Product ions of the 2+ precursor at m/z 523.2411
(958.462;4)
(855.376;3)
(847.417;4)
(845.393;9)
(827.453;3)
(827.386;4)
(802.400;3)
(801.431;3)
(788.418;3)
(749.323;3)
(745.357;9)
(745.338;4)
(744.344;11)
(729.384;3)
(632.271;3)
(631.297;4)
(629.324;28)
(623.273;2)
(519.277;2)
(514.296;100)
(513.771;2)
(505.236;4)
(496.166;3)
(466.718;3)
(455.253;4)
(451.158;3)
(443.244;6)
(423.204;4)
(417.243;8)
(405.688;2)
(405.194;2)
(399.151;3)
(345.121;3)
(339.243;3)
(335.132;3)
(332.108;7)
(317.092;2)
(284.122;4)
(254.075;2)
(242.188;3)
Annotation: 284.122 b3-H2O, 332.108 int TDD, 399.151 b4-H2O, 417.243 y3, 423.204 y7++, 514.296 y4, 629.324 y5, 744.344 y6, 827.386 y7-H2O, 845.393 y7
Top candidate: EATDDPRLE (prob. 99%)
Mods: none; Formula: C42H68N12O19; Monoisotopic mass: 1044.4724 Da; Precursor error: -4.5 ppm; Intensity explained: 64%; Cleavages seen: 5 of 8; Organism: Caulobacter vibrioides; Precursor neutral mass: 1044.468 Da; Cleavage: one end was not made by the enzyme

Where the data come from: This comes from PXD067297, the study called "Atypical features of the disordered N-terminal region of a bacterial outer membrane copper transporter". organism=Caulobacter vibrioides NA1000. Conditions of this sample: strain: NA1000; medium: PYE. The digest was prepared with trypsin. MS instrument: timsTOF Pro.